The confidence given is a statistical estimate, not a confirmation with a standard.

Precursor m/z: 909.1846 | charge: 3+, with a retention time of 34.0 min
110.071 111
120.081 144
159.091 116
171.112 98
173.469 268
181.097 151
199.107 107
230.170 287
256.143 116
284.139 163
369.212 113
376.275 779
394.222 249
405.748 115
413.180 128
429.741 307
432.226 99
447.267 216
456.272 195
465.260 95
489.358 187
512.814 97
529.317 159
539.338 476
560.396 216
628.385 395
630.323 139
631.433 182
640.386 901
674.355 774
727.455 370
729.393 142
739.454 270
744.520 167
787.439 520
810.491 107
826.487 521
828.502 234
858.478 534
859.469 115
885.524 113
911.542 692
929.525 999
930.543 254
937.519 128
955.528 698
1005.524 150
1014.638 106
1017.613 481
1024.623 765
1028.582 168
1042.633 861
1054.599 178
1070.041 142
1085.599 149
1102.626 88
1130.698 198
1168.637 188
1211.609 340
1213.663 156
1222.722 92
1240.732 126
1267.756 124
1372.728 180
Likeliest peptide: [TMT6plex]-IGEVVTTIPTIGFNVESVTYK[TMT6plex] (confidence 0.99)
Modifications: a TMT 6/10/11-plex tag on the N-terminus and a TMT 6/10/11-plex tag on K21
Precursor error: -1.3 ppm
Explained intensity: 53%
Bonds covered: 15 of 20
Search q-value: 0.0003
Protein: Putative ADP-ribosylation factor (CTHT_0027120, G0S6W6)
Position in protein: 39-59
Taxon: Chaetomium thermophilum
Residues whose order the peaks leave open: I1-E3, T7-I8, P9-T10, G12-F13
Ions assigned: immonium F (120.081); IG internal (171.112); PT-H2O internal (181.097); PT internal (199.107); intact tag (230.170); PTIG internal (369.212); y1 (376.275); IGFN internal (432.226); b3 (529.317); y2 (539.338); b4 (628.385); PTIGFN internal (630.323); y3 (640.386); b5 (727.455); y4 (739.454); b6-H2O (810.491); y5 (826.487); b6 (828.502); b7-H2O (911.542); y6-H2O (937.519); y6 (955.528); a8 (1014.638); b8-H2O (1024.623); b8 (1042.633); y7 (1054.599); y8 (1168.637); b10-H2O (1222.722); b10 (1240.732); y10 (1372.728)

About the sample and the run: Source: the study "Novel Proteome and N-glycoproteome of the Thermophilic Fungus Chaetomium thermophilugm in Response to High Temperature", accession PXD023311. Sample species: Thermochaetoides thermophila. Sample conditions: strain: CGMCC 3.17990; material: mycelium; medium: CCM medium; time: 3 days growth; temperature: 30, 50 and 55 °C mixed in one TMT set; fraction: 17. Proteolytic enzyme: trypsin. Fragment spectra were generated by HCD and measured on Q Exactive Plus.